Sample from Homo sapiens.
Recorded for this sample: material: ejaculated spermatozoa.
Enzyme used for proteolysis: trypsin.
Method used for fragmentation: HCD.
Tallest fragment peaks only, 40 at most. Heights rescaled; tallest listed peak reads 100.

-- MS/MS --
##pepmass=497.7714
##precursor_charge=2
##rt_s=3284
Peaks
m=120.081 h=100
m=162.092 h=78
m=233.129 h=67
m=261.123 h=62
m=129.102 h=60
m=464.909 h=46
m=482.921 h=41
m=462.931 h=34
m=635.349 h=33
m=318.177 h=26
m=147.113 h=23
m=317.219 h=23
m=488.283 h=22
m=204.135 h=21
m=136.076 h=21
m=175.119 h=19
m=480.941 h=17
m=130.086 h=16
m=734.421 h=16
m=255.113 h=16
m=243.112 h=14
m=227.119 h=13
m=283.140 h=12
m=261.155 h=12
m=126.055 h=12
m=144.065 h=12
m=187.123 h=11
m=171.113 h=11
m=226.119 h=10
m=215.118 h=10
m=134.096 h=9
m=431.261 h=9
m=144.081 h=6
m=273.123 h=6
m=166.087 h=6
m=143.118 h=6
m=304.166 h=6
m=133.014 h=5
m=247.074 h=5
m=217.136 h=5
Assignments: 147.113 -> y1 | 261.155 -> y2 | 318.177 -> y3 | 431.261 -> y4 | 488.283 -> y5 | 635.349 -> y6 | 734.421 -> y7 | 261.123 -> b2 | 129.102 -> y1-H2O | 130.086 -> y1-NH3 | 243.112 -> b2-H2O | 162.092 -> a1 | 233.129 -> a2 | 143.118 -> int AV-CO | 171.113 -> int AV | 304.166 -> int VFG | 120.081 -> imm. F
Hits:
- (+42.01)-FAVFGLGNK (confidence 99%)
Modified residues: acetylation on the N-terminus | Error: -0.1 ppm | Bonds covered: 7 of 8 | Protein: NADPH--cytochrome P450 reductase (POR, P16435) | Location: 168-176 | Species: Homo sapiens | Order not fixed by the main ion series: F1-A2